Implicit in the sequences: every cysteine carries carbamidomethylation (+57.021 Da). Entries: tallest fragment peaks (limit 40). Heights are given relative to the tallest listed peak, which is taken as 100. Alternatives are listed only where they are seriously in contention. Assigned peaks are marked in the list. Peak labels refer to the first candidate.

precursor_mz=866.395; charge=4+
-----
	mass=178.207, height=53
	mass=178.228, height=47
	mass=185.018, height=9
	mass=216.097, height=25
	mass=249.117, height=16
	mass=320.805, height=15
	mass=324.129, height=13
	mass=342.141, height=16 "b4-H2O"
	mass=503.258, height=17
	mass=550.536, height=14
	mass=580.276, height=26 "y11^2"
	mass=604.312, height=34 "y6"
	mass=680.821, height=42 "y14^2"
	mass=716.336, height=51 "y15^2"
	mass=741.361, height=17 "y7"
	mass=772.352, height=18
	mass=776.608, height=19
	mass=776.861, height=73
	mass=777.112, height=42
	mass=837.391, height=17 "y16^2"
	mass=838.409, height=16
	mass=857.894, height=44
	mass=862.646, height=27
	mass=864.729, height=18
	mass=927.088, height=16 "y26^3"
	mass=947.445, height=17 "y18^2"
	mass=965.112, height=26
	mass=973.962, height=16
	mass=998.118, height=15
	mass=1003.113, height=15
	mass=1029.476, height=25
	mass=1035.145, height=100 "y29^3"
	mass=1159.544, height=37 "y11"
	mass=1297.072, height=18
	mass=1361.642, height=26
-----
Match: GSSQPNLSTSHSEQEYGK(+114.04)AGGSPASYHGSTSPR (strong, 90%)
Molecular formula: C142H216N46O56 | Monoisotopic mass: 3461.5468 Da | Bond coverage: 9 of 32

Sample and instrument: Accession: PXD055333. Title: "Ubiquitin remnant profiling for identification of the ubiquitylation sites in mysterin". The specimen is from Homo sapiens. Digestion: trypsin. How were the spectra acquired? On Orbitrap Fusion Lumos, using HCD.